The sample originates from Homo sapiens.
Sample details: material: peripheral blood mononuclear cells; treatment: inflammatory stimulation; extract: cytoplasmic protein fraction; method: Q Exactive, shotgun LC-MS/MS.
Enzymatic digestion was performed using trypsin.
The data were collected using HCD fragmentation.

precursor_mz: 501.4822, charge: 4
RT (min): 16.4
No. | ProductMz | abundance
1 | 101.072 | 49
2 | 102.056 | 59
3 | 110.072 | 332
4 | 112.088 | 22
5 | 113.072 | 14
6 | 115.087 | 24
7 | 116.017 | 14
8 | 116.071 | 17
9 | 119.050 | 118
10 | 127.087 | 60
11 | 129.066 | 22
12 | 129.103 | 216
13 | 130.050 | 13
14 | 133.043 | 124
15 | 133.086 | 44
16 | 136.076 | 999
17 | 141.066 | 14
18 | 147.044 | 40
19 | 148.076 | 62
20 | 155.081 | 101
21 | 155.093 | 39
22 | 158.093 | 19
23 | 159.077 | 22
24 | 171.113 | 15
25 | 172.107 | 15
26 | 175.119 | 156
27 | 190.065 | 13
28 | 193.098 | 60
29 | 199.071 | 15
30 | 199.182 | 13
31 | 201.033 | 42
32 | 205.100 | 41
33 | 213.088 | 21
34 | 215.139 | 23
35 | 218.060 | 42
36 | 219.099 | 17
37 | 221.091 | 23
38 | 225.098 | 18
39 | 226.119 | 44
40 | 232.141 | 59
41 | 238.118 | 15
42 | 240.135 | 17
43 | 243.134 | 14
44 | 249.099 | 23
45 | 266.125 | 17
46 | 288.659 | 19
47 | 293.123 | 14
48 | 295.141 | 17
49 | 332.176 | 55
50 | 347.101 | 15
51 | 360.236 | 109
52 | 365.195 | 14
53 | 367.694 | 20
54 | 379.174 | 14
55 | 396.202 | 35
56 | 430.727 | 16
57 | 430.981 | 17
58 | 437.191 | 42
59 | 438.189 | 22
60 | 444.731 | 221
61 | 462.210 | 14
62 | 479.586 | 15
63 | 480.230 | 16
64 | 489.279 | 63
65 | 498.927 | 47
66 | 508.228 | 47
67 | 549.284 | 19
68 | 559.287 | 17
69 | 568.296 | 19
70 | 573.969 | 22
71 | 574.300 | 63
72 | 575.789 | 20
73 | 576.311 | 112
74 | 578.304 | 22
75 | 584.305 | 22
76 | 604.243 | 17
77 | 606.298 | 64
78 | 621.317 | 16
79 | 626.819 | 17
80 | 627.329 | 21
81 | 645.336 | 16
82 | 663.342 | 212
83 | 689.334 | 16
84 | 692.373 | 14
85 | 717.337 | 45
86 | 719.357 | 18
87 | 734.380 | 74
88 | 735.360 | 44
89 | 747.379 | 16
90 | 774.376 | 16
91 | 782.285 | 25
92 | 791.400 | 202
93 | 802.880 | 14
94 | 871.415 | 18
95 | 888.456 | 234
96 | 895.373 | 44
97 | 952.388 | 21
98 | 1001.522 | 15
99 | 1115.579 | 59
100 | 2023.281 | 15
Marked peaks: 136.076 [immonium Y]; 110.072 [immonium H]; 888.456 [y9]; 444.731 [y9++]; 663.342 [y6]; 791.400 [y8]; 175.119 [y1]; 133.043 [immonium C(cam)]; 576.311 [y5]; 360.236 [y3]; 155.081 [int GP]; 734.380 [y7]; 489.279 [y4]; 127.087 [int GP-CO]; 193.098 [a2]; 232.141 [y2]; 1115.579 [y12]; 102.056 [immonium E]; 332.176 [y6++]; 101.072 [int GA-CO]; 226.119 [int PGA]; 218.060 [int GC(cam)]; 396.202 [y8++]; 221.091 [b2]; 112.088 [immonium R-NH3]; 129.066 [int GA]; 159.077 [int AS]; 367.694 [y7++]; 158.093 [y1-NH3]; 549.284 [y12-H2O++]; 288.659 [y5++]; 225.098 [int SH]; 559.287 [y5-NH3]; 626.819 [y13++]; 747.379 [y16++]; 774.376 [y8-NH3]; 645.336 [y6-H2O]; 171.113 [int GL]; 347.101 [int GC(cam)E]; 172.107 [y3-NH3++]; 141.066 [int AS-H2O]; 379.174 [int GPSH]; 365.195 [int HGGL]; 190.065 [int GC(cam)-CO]
Candidate sequences:
1. YGC(cam)EGPSHGGLPGASSEKGR [0.99]
PTMs: carbamidomethylation on C3 | From protein: Nuclear factor NF-kappa-B p100 subunit (NFKB2, Q00653) | Protein's organism: Homo sapiens | Stretches of unproven order: Y1-G2, C3-E4, G5-S7, G9-L11